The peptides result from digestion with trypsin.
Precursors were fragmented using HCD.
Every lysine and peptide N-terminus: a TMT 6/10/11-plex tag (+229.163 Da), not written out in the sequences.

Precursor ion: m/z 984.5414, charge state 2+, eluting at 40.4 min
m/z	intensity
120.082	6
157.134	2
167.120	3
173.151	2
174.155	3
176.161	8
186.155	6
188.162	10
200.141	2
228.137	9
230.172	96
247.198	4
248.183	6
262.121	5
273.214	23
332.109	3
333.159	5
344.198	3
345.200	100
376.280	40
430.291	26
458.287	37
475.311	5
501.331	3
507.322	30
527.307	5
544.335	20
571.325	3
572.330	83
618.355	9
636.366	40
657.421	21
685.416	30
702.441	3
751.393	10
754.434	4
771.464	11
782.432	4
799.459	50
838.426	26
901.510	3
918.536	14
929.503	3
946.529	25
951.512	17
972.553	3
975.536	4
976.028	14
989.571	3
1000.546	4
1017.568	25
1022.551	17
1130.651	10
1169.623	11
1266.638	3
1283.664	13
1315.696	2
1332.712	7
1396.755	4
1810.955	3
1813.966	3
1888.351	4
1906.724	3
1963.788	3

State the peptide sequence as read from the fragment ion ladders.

The precursor ion (m/z 984.5414, charge 2+) has a neutral mass of 1967.068 Da.

y ladder, starting at 19.018 for water plus a proton, read from the C-terminus:
y1 376.280: +357.262 = K(+229.16)
y2 507.322: +131.042 = M
y3 636.366: +129.044 = E
y4 751.393: +115.027 = D
y5 838.426: +87.033 = S
y6 951.512: +113.086 = L/I
y7 1022.551: +71.039 = A
y8 1169.623: +147.072 = F
y9 1283.664: +114.041 = N
y10 1396.755: +113.091 = L/I
Delta mass, final y ion to intact peptide (MH+): 571.32 = residues not identified by this step

The b series goes from the N-terminus, and its starting value is a proton (1.007):
b1 345.200: +344.193 = D with the terminal +229.16
b2 458.287: +113.087 = L/I
b3 572.330: +114.043 = N
b4 685.416: +113.086 = L/I
b5 799.459: +114.043 = N
b6 946.529: +147.070 = F
b7 1017.568: +71.039 = A
b8 1130.651: +113.083 = L/I
b10 1332.712: +202.061 = a gap consistent with A + M, or C + V, or D + S
From the last b ion up to MH+ less water: 617.35 = residues not identified by this step

The peptide DLNLNFALSDEMK is the match, with a theoretical mass of 1967.044 Da. The steps do not tell L from I, so the letters chosen there are not shown by the ladders.

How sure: confident, 99%
Explained peaks: 120.082 = Imm-F, 200.141 = int(LN-28), 228.137 = int(LN), 230.172 = intact tag, 262.121 = int(NF), 333.159 = int(NFA), 345.200 = b1, 376.280 = y1, 430.291 = a2, 458.287 = b2, 507.322 = y2, 544.335 = a3, 572.330 = b3, 618.355 = y3-18, 636.366 = y3, 657.421 = a4, 685.416 = b4, 751.393 = y4, 771.464 = a5, 782.432 = b5-17, 799.459 = b5, 838.426 = y5, 918.536 = a6, 929.503 = b6-17, 946.529 = b6, 951.512 = y6, 975.536 = prec-18(2+), 976.028 = prec-17(2+), 989.571 = a7, 1000.546 = b7-17, 1017.568 = b7, 1022.551 = y7, 1130.651 = b8, 1169.623 = y8, 1266.638 = y9-17, 1283.664 = y9, 1315.696 = b10-17, 1332.712 = b10, 1396.755 = y10